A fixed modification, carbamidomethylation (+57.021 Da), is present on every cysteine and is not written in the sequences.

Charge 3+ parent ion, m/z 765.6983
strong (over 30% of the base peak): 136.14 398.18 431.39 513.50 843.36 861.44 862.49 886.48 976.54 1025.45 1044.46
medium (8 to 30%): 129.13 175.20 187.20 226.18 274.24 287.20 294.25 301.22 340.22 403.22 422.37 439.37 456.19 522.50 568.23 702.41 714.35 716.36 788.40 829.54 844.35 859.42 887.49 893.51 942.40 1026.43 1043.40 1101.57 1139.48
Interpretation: [Acetyl]-LYHEEEVTLYDPQNVEFK (confidence 0.75)
Precursor neutral mass: 2294.073 Da
Identified fragments:
y1-H2O 129.13
Y immonium 136.14
y2 294.25
b2-H2O 301.22
b6++ 422.37
y7++ 431.39
b3 456.19
b8++ 522.50
b5 714.35
b6 843.36
b6 13C 844.35
y7 861.44
y7 13C 862.49
b7 942.40
y8 976.54
b8-H2O 1025.45
b8-H2O 13C 1026.43
b8 1043.40
y9 1139.48

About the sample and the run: Species sampled: Salmonella phage SPN3US. The proteins had been digested by trypsin. Mass spectrometer used: Orbitrap Fusion Lumos. Fragment masses are of low resolution, good to about 0.5 m/z.